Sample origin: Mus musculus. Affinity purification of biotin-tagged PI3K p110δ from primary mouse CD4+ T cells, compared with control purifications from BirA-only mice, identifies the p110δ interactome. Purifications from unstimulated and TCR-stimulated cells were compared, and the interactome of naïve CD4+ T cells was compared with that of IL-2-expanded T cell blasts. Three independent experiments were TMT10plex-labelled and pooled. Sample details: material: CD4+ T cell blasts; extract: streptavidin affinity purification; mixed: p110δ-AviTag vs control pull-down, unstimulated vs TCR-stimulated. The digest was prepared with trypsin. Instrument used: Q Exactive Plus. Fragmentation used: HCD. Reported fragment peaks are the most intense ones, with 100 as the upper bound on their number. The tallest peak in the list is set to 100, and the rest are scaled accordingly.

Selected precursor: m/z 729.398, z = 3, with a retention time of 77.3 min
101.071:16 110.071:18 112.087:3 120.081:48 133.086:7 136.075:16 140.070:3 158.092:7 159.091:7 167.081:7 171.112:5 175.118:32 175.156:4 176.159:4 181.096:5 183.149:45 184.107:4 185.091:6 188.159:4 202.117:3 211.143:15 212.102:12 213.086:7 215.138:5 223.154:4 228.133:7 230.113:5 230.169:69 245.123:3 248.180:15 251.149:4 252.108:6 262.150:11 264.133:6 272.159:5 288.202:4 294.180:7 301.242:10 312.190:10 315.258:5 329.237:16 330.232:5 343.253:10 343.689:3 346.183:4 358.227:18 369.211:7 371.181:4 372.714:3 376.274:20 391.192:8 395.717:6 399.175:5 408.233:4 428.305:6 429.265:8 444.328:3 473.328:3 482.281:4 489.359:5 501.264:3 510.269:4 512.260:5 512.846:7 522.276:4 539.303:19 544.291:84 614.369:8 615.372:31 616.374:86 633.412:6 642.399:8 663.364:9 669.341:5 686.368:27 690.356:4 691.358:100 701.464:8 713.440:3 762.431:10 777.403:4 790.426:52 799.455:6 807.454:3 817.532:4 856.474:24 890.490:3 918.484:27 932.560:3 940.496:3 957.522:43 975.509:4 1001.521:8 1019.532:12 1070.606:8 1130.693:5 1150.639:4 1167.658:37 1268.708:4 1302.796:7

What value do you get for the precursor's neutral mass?
The calculation (m/z − 1.00728) × 3 returns 2185.172 Da.

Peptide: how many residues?
The peptide is 18 residues long.

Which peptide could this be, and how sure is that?
(tmt)-QADFVQTPITGIFGGHIR (99%)

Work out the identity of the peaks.
101.071: Q immonium, 110.071: H immonium, 112.087: R-NH3 immonium, 120.081: F immonium, 158.092: y1-NH3, 171.112: int(GI), 175.118: y1, 183.149: int(PI-CO), 202.117: int(QT-CO), 211.143: int(PI), 212.102: int(QT-H2O), 215.138: int(IT), 223.154: int(HI-CO), 228.133: int(VQ), 230.113: int(QT), 230.169: cleaved tag, 251.149: int(HI), 252.108: int(GGH), 272.159: int(ITG), 288.202: y2, 294.180: int(TPI-H2O), 312.190: int(TPI), 330.232: a1, 343.689: y6²⁺, 358.227: b1, 369.211: int(PITG), 399.175: int(FGGH), 408.233: y3-NH3, 429.265: b2, 482.281: y4, 522.276: y5-NH3, 539.303: y5, 544.291: b3, 663.364: a4, 669.341: y6-NH3, 686.368: y6, 691.358: b4, 762.431: a5, 790.426: b5, 799.455: y7, 856.474: y8, 890.490: a6, 918.484: b6, 940.496: y9-NH3, 957.522: y9, 1001.521: b7-H2O, 1019.532: b7, 1070.606: y10, 1150.639: y11-NH3, 1167.658: y11, 1268.708: y12

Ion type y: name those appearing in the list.
y1, y2, y4, y5, y6, y7, y8, y9, y10, y11 and y12.

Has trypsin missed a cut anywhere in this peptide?
There are none.

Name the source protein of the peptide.
Ubiquitin carboxyl-terminal hydrolase 10 (Usp10, P52479), residues 588 to 605.

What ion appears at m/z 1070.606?
The identity of the m/z 1070.606 peak is y10: the last 10 residues (ITGIFGGHIR), charge 1+.